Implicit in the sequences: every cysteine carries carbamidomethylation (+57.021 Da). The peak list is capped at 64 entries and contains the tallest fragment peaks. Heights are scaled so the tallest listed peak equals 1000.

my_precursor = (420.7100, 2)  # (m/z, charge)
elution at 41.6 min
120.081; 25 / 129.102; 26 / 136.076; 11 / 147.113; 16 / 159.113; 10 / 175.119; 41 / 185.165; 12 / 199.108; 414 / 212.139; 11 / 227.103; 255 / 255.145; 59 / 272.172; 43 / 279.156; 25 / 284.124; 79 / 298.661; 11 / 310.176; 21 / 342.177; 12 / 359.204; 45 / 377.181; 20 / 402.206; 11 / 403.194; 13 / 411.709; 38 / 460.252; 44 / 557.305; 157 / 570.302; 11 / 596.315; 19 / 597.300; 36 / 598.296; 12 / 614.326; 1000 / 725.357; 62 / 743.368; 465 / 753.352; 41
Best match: PEGPTSPR
Reliability: 90%
PTMs: none | Chemical formula: C35H57N11O13 | Theoretical neutral mass: 839.4137 Da | Precursor error: -9.8 ppm | Explained intensity: 92% | Order not shown by the fragments: none
Fragment ions:
* 175.119 = y1
* 272.172 = y2
* 359.204 = y3
* 460.252 = y4
* 557.305 = y5
* 279.156 = y5^2
* 614.326 = y6
* 743.368 = y7
* 227.103 = b2
* 284.124 = b3
* 255.145 = y2-NH3
* 342.177 = y3-NH3
* 596.315 = y6-H2O
* 597.300 = y6-NH3
* 298.661 = y6-H2O^2
* 725.357 = y7-H2O
* 199.108 = a2
* 411.709 = precursor-H2O^2

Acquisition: In terms of species, the sample is from Homo sapiens. The experiment used HCD for fragmentation.